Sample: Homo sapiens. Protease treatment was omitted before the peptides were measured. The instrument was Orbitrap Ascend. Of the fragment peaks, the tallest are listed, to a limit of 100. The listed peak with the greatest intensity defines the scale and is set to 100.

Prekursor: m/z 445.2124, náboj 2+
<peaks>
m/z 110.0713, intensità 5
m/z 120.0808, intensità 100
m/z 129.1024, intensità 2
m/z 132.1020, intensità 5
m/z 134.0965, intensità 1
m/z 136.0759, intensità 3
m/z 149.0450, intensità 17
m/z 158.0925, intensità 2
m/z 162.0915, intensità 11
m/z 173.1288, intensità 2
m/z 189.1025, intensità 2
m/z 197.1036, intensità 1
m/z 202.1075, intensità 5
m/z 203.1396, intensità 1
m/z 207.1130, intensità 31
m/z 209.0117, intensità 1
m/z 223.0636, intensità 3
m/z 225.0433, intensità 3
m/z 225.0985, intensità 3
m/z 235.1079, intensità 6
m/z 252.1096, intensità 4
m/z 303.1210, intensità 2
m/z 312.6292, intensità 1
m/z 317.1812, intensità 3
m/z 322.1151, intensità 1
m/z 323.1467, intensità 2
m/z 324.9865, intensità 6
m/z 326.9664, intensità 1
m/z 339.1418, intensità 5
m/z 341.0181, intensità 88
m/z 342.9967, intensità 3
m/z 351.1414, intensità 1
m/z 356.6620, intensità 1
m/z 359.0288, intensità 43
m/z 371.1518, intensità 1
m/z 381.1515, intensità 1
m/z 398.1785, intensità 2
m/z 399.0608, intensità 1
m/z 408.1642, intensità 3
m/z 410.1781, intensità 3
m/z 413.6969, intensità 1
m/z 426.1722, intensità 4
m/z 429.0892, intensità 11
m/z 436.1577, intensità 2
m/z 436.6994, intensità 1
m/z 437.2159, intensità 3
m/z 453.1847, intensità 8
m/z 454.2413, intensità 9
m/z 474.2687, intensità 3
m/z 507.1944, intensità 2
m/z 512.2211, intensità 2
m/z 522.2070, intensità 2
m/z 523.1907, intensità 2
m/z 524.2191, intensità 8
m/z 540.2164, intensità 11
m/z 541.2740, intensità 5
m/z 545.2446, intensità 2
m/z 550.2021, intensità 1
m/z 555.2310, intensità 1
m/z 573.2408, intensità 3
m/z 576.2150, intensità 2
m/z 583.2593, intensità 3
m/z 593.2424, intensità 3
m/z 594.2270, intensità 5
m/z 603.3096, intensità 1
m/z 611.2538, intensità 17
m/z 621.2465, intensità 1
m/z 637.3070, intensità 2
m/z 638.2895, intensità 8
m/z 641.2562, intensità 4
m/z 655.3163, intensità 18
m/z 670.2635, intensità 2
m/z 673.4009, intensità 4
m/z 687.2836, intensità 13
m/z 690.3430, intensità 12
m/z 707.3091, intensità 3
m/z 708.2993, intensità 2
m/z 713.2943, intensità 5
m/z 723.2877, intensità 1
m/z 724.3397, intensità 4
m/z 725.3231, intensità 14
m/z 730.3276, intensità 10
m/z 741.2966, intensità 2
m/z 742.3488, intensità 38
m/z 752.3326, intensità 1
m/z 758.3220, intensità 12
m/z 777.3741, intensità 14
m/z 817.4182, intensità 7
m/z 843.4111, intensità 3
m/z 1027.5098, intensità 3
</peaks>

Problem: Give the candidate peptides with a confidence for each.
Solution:
1) FSNSHNAL [99%]

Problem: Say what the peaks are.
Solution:
110.0713  imm H
120.0808  imm F
132.1020  y1
197.1036  internal-SH-CO
203.1396  y2
207.1130  a2
225.0985  internal-SH
235.1079  b2
252.1096  internal-HN
317.1812  y3
323.1467  internal-HNA
339.1418  internal-NSH
371.1518  b7-NH3²⁺
410.1781  internal-SHNA
426.1722  internal-SNSH
436.6994  prec-NH3²⁺
437.2159  y4-NH3
453.1847  internal-NSHN
454.2413  y4
541.2740  y5
545.2446  a5
555.2310  b5-H2O
573.2408  b5
637.3070  y6-H2O
638.2895  y6-NH3
655.3163  y6
670.2635  b6-NH3
687.2836  b6
724.3397  y7-H2O
725.3231  y7-NH3
730.3276  a7
741.2966  b7-NH3
742.3488  y7
758.3220  b7

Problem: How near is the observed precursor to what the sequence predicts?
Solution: The calculated m/z is 445.2118, so the error is +1.4 ppm.

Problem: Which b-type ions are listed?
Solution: b2, b5, b6 and b7.